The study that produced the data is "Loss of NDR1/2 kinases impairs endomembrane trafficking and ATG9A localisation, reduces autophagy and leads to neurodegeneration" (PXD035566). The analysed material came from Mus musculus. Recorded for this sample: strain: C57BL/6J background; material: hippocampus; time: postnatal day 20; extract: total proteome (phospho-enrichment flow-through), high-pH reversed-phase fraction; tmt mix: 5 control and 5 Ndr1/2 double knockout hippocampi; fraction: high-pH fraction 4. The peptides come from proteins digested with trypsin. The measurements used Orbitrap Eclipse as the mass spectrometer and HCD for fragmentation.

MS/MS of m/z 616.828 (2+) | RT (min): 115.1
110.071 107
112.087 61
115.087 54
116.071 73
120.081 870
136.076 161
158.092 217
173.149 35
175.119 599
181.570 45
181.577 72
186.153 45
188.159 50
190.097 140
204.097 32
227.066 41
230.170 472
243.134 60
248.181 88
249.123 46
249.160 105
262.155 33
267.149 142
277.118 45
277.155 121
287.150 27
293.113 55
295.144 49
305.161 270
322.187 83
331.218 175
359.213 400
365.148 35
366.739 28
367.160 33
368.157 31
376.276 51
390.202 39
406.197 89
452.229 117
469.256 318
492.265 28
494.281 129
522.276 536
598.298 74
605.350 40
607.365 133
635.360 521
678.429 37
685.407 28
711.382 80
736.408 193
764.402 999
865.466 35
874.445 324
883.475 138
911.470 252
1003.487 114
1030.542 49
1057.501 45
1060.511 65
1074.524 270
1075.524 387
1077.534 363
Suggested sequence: (+229.16)-EYLEFFR 0.99
Intensity explained: 76%
Cleavages seen: 6 of 6
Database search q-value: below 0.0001
Organism: Mus musculus
Fragment matches: 112.087 immonium R-NH3 | 120.081 immonium F | 136.076 immonium Y | 158.092 y1-NH3 | 175.119 y1 | 230.170 whole tag | 243.134 int LE | 249.123 int EF-CO | 249.160 int YL-CO | 267.149 int FF-CO | 277.118 int EF | 277.155 int YL | 295.144 int FF | 305.161 y2-NH3 | 322.187 y2 | 331.218 a1 | 359.213 b1 | 390.202 int LEF | 406.197 int YLE | 452.229 y3-NH3 | 469.256 y3 | 494.281 a2 | 522.276 b2 | 598.298 y4 | 607.365 a3 | 635.360 b3 | 711.382 y5 | 736.408 a4 | 764.402 b4 | 874.445 y6 | 883.475 a5 | 911.470 b5